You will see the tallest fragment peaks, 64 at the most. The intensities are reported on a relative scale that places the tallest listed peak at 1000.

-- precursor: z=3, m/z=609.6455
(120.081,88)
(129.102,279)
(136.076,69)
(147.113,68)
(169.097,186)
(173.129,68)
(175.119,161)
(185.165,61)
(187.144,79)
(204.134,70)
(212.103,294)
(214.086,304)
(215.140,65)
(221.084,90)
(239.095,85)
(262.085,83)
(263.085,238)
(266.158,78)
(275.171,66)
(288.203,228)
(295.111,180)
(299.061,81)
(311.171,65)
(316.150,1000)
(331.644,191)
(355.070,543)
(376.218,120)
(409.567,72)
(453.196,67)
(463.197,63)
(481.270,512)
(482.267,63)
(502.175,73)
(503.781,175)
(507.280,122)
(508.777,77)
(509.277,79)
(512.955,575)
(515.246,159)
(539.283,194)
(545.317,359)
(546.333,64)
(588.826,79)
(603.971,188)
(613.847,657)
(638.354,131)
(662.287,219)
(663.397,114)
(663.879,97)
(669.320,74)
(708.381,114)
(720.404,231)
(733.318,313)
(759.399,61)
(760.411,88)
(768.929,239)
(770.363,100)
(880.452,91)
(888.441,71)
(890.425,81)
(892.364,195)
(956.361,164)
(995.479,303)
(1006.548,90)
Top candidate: C[Pyro-carbamidomethyl]FPNVHKPRPHGELR 75%
Observed mass: 1825.915 Da
Ions assigned:
175.119 y(1) +R
288.203 y(2) +L
708.381 y(6)
481.270 y(8)^2 +PR
545.317 y(9)^2 +K
613.847 y(10)^2 +H
720.404 y(12)^2 +NV
768.929 y(13)^2 +P
512.955 y(13)^3
502.175 b(4)
770.363 b(13)^2
760.411 y(13)-NH3^2
263.085 a(2)
603.971 p-NH3^3
311.171 int(PNV)
120.081 immonium F

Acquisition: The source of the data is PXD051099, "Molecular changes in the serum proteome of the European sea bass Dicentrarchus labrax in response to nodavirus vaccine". Organism: Dicentrarchus labrax. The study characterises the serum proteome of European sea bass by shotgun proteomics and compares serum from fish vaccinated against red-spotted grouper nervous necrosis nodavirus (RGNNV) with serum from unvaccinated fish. Sample conditions: material: blood serum. Proteins were cut into peptides with trypsin. Data were collected on Orbitrap Exploris 480.